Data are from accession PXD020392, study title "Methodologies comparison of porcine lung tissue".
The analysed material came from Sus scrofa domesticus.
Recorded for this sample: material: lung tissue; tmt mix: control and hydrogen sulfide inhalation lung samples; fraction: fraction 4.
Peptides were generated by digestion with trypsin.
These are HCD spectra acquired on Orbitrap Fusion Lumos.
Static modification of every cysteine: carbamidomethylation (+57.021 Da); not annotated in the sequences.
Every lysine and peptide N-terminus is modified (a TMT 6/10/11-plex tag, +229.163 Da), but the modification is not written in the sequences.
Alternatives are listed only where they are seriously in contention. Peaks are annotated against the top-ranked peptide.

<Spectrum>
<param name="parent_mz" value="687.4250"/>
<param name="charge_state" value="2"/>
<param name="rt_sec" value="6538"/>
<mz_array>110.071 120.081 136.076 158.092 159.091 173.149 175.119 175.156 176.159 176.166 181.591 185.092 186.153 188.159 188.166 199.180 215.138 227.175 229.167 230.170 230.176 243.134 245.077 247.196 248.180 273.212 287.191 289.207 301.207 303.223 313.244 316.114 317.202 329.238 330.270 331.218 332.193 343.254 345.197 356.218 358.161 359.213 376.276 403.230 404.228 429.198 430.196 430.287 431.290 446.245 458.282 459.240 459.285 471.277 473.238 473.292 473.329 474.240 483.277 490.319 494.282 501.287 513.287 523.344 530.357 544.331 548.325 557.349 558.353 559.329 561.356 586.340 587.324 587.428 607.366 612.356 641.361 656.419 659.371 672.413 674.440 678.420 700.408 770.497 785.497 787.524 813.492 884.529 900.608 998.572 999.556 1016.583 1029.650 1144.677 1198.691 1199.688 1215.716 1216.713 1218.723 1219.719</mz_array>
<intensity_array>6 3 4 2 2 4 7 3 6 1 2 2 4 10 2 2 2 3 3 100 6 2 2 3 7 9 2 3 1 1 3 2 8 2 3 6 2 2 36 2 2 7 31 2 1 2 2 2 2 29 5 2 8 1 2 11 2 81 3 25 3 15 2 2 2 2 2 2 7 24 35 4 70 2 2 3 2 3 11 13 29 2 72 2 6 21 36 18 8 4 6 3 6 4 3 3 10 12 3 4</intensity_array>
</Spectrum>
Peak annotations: 376.276 y1 +K, 490.319 y2 +N, 561.356 y3 +A, 674.440 y4 +L, 787.524 y5 +L, 900.608 y6 +I, 1029.650 y7 +E, 345.197 b1 +D, 474.240 b2 +E, 587.324 b3 +I, 700.408 b4 +L, 813.492 b5 +L, 884.529 b6 +A, 998.572 b7 +N, 473.292 y2-17, 544.331 y3-17, 770.497 y5-17, 317.202 a1, 446.245 a2, 559.329 a3, 672.413 a4, 785.497 a5, 678.420 parent-18^2, 199.180 internal IL-28, 215.138 internal EI-28, 227.175 internal IL, 243.134 internal EI, 356.218 internal EIL, 230.170 cleaved tag
Top candidate: DEILLANK
Confidence: high
Other possibilities: none found
Modifications: only the fixed ones
Molecular formula: C56[13C]8H110N12[15N]2O18
Calculated mass: 1372.8332 Da
Explained intensity: 72%
Bonds covered: 7 of 7
Protein match: Delta-1-pyrroline-5-carboxylate synthase (ALDH18A1, A0A8D1GXF7)
Organism: Sus scrofa